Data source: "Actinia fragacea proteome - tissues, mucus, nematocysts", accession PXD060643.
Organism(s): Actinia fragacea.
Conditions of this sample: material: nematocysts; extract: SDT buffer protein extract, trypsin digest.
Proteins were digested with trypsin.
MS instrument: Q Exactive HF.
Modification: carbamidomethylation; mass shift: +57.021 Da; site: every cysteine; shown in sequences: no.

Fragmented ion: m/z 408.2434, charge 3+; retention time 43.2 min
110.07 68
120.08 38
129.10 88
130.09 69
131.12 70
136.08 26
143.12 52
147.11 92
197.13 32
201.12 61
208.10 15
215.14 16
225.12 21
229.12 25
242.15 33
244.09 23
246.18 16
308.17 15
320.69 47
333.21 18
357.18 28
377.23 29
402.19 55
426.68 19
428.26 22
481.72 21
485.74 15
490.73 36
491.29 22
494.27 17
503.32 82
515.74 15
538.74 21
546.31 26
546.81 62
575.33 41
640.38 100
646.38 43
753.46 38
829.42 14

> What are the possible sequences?
LQN(deam)LIHGLSVK [0.99]

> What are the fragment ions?
640.38 is y6, 147.11 is y1, 129.10 is y1-H2O, 503.32 is y5, 130.09 is y1-NH3, 110.07 is immonium H, 546.81 is y10-NH3++, 201.12 is int(LS), 320.69 is y6++, 753.46 is y7, 242.15 is b2, 377.23 is y7++, 357.18 is b3, 546.31 is y10-H2O++, 229.12 is int(N(deam)L), 244.09 is int(QN(deam)), 491.29 is y9++, 225.12 is b2-NH3, 333.21 is y3, 215.14 is y4-NH3++, 246.18 is y2, 308.17 is int(IHG)

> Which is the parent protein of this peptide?
Carboxylic ester hydrolase (LOC116299093, A0A6P8I6I9, Actinia tenebrosa), residues 39 to 49.

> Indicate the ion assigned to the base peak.
m/z 640.38 is identified as y6, representing the last 6 residues (HGLSVK), charge 1+.